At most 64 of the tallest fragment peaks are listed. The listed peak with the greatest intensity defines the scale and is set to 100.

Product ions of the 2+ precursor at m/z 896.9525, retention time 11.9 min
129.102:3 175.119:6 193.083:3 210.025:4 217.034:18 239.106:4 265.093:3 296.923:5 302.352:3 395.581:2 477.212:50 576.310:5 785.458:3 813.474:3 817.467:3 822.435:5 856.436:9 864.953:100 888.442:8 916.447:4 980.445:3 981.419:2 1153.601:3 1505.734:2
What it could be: {"KALSRQEM(ox)QEVQSSR": "60%", "something else": "40%"}
Observed mass: 1791.890 Da
Fragment annotation: y1 (175.12) | y5 (576.31) | a7 (785.46) | b7 (813.47) | parent-CH4SO²⁺ (864.95) | parent-NH3²⁺ (888.44) | y8-CH4SO (916.45) | y8 (980.45) | b10-CH4SO (1153.60)

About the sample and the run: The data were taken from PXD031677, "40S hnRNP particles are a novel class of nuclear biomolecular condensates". The sample was obtained from Homo sapiens. Proteins were cut into peptides with trypsin.